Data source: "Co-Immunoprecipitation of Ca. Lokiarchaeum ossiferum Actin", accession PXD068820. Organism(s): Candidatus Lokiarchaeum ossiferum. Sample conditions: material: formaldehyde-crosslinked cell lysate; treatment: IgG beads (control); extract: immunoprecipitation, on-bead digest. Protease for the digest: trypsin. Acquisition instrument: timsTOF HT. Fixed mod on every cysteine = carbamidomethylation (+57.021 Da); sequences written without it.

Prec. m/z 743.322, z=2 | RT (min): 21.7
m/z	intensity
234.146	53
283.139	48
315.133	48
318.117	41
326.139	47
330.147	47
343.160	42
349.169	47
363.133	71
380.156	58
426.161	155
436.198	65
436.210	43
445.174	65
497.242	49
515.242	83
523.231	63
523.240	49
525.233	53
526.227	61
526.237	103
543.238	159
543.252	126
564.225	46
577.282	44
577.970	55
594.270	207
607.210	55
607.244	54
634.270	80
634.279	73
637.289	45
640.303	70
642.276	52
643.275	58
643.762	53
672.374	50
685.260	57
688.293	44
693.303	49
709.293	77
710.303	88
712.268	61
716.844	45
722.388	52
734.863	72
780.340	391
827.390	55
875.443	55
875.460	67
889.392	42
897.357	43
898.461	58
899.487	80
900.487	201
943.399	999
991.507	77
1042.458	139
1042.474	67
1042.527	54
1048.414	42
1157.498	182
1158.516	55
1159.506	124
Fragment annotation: y2 +SK (234.146) | y3 +D (349.169) | y4 +S (436.198) | y5 +S (523.240) | y6 +A (594.270) | y7 +D (709.293) | y8 +A (780.340) | y9 +Y (943.399) | y10 +V (1042.474) | y11 +D (1157.498) | y12++ +Q (643.275) | b5 (543.238) | y12-H2O++ (634.279) | b4-H2O (426.161) | b5-H2O (525.233) | b6-H2O (688.293) | a5 (515.242) | int QDV (343.160)
Rank 1: EAQDVYADASSDSK
Conf.: almost certain, 99%
Runners-up: none found
Modifications: none
Theoretical neutral mass: 1484.6267 Da
Explained intensity: 48%
Cleavages seen: 11 of 13
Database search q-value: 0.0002
Order taken from the database: E1-A2, S13-K14